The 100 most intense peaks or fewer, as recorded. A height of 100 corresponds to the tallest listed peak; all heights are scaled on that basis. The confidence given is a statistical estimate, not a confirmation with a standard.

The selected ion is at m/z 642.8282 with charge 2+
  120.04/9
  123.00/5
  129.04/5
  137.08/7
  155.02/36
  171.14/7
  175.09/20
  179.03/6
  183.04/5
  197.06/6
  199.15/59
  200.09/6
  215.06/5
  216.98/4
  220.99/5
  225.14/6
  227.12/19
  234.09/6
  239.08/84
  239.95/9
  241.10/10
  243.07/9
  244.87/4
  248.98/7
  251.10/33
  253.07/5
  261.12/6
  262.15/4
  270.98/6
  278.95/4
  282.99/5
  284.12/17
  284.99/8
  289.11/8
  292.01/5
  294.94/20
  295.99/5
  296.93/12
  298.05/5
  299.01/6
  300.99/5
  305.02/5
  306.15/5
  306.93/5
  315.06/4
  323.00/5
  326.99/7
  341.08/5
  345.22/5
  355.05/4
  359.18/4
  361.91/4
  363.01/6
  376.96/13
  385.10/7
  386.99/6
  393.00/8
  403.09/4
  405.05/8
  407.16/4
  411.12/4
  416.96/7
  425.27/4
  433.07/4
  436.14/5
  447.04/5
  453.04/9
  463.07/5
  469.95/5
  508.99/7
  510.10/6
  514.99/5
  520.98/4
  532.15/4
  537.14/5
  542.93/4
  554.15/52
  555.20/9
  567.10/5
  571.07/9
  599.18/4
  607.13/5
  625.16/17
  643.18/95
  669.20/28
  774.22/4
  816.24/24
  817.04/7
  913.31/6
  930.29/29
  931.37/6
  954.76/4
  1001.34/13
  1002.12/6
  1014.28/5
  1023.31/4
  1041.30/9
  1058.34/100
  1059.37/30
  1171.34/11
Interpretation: LLGANFDTFMR
P(correct): 0.99
Modifications: none; Formula: C58H89N15O16S; Explained intensity: 41%; Bond coverage: 10 of 10; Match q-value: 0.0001; Protein match: Uncharacterized protein ORF76 (ORF76, F1D198); Measured neutral mass: 1283.642 Da
Peak identities:
ion	m/z
y(1)	175.09
y(2)	306.15
y(3)	453.04
y(4)	554.15
y(5)	669.20
y(6)	816.24
y(7)	930.29
y(8)	1001.34
y(9)	1058.34
y(10)	1171.34
b(2)	227.12
b(3)	284.12
b(4)	355.05
y(2)-17	289.11
y(3)-17	436.14
y(4)-17	537.14
y(7)-17	913.31
y(9)-17	1041.30
b(6)-17	599.18
a(2)	199.15
immonium F	120.04
y(4)+i	555.20
y(7)+i	931.37
y(9)+i	1059.37

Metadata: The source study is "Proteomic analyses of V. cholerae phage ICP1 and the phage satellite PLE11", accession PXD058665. Organisms in this study: Vibrio cholerae O1 biovar El Tor str. N16961 and Vibrio phage ICP1_2006_E. Conditions of this sample: strain: ICP1_2006_Dha_E deltaCRISPR deltacas2-3; material: purified ICP1 virions; genotype: PLE-negative host; treatment: infection with ICP1_2006_Dha_E deltaCRISPR deltacas2-3 at MOI 2.5. Peptides were produced with trypsin as the protease. Spectra from Orbitrap Fusion Lumos, fragmentation method HCD. The fragment scans are low resolution (about ±0.5 m/z).